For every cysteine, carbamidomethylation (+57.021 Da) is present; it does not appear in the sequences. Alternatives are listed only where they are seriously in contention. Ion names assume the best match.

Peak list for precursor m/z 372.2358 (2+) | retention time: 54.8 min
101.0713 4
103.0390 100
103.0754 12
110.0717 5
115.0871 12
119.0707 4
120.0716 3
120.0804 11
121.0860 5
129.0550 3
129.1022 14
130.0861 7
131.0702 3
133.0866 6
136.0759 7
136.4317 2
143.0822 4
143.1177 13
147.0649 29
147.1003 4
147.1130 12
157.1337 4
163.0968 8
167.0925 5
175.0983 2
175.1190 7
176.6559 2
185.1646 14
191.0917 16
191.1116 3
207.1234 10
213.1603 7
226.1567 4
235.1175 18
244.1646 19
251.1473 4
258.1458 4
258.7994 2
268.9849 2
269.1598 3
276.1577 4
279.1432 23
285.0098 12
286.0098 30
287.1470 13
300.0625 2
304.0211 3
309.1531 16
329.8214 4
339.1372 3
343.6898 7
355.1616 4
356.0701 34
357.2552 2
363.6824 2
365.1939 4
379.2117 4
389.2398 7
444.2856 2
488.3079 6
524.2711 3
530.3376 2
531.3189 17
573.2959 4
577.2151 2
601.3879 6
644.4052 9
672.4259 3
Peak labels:
ion	m/z
y1 +K	147.11
y2 +P	244.16
y3 +L	357.26
y4 +S	444.29
y5 +S	531.32
y6 +L	644.41
b2 +VL	213.16
y1-H2O	129.10
y1-NH3	130.09
y2-H2O	226.16
a2	185.16
Shortlist:
- VLSSLPK (highly likely, 90%)
PTMs: none; Formula: C34H62N8O10; Precursor mass error: -2.5 ppm; Cleavages seen: 6 of 6; Protein match: Citrate synthase 3, mitochondrial (CIT3, P43635); Organism: Saccharomyces cerevisiae; Residues whose order the peaks leave open: none

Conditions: The analysed material came from Saccharomyces cerevisiae. Sample details: material: mitochondria. The proteins were cleaved with trypsin. Spectra from Orbitrap Exploris 480.